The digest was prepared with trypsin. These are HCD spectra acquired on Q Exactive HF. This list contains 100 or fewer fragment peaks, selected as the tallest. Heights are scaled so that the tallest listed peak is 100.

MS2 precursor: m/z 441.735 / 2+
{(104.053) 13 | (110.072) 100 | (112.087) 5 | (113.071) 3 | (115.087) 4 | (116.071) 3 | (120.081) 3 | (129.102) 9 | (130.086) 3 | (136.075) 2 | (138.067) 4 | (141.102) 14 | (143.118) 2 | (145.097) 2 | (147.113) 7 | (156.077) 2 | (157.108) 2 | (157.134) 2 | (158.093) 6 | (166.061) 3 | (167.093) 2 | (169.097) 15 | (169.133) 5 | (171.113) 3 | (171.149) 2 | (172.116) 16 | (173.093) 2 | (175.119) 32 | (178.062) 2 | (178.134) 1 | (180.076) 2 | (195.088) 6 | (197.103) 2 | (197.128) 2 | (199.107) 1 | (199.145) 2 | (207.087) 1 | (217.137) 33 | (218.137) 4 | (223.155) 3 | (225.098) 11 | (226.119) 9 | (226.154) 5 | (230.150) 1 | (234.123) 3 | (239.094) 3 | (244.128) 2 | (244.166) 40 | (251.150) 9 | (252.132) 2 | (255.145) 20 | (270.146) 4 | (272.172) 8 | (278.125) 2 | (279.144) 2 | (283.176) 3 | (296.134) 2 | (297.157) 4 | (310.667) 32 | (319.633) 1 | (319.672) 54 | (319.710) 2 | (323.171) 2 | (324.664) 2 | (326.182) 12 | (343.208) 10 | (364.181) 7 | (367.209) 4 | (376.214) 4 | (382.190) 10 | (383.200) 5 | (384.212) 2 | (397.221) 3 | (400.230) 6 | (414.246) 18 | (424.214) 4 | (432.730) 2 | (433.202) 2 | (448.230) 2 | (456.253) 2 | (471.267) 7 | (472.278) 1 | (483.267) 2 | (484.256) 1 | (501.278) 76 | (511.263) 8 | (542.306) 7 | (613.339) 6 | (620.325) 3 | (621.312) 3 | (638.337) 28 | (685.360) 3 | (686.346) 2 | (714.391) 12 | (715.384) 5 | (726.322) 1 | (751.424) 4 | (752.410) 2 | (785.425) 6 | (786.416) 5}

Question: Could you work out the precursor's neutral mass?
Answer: From (m/z − 1.00728) × 2 we get 881.455 Da.

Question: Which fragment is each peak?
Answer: Imm-H (110.072), y(5) (501.278), y(6)^2 (319.672), a(2) (217.137), y(6)-18^2 (310.667), y(1) (175.119), y(6) (638.337), y(4) (414.246), internal AP (169.097), internal AP-28 (141.102), Imm-M (104.053), y(3)-17 (326.182), internal HS (225.098), y(3) (343.208), b(3) (382.190), internal LH (251.150), b(3)-18 (364.181), y(1)-17 (158.093), Imm-R-17 (112.087), y(7) (751.424), y(7)^2 (376.214), y(7)-18^2 (367.209), y(6)-18 (620.325), internal LH-28 (223.155), y(4)-17 (397.221), y(6)-17 (621.312), y(5)-18 (483.267), y(1)-18 (157.108), parent-18^2 (432.730), internal HSA (296.134), internal HS-28 (197.103), internal HSA-18 (278.125), internal HS-18 (207.087), y(5)-17 (484.256)

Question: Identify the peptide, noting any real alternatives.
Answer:
1) MLHSAPAR | 0.98

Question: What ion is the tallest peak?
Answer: The annotation at m/z 110.072 is Imm-H, which stands for the immonium ion of histidine.

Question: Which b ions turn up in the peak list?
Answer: b3.

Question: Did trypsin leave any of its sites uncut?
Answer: Missed sites: 0.

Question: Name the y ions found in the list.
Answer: y1, y3, y4, y5, y6 and y7.